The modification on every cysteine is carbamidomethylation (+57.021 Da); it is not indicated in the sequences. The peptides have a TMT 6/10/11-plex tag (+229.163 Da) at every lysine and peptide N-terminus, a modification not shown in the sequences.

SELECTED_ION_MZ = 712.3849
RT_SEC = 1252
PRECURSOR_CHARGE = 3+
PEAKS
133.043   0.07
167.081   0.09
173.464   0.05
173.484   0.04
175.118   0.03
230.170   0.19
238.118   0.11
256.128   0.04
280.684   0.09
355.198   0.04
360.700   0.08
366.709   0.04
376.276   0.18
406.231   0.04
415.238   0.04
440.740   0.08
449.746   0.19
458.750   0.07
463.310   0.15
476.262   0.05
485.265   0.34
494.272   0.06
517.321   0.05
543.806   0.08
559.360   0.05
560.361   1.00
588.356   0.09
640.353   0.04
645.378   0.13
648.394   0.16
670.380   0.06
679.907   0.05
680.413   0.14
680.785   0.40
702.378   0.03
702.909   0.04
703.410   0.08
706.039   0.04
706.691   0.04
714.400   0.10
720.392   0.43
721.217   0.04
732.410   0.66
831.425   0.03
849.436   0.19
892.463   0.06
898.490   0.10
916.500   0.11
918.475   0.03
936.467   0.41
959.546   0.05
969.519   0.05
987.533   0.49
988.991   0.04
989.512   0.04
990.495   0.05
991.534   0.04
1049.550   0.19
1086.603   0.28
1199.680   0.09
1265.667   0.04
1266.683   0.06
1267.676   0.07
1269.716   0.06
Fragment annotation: Imm-C(cam) 133.04, intact tag 230.17, internal PSA-H2O 238.12, internal PSA 256.13, y3++ 280.68, internal PSAV 355.20, y4++ 360.70, y1 376.28, y2 463.31, b3 517.32, y3 560.36, b4 588.36, b5 645.38, y11++ 702.38, b6-H2O 714.40, y4 720.39, b6 732.41, y5-H2O 831.43, y5 849.44, b8-H2O 898.49, b8 916.50, y6 936.47, b9-H2O 969.52, b9 987.53, y7 1049.55, b10 1086.60, b11 1199.68
Peptide: VTSAGSPSAVLSECPSK
Confidence: firm
PTMs: only the fixed ones
Formula: C85[13C]8H157N21[15N]2O31S
Monoisotopic mass: 2134.1346 Da
Explained intensity: 65%
Cleavages seen: 13 of 16
Protein match: SRCR domain-containing protein (CHLRE_04g219050v5, A0A2K3DU40)
Position in protein: 1820-1836
Measured neutral mass: 2134.133 Da
Order not fixed by the main ion series: V1-S3, P7-S8

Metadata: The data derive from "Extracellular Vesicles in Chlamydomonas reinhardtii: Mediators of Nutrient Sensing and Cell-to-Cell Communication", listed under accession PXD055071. The sample was sourced from Chlamydomonas reinhardtii. The sample: material: extracellular vesicles from culture medium. Proteolytic enzyme: trypsin. How were the spectra acquired? On Orbitrap Fusion, using HCD.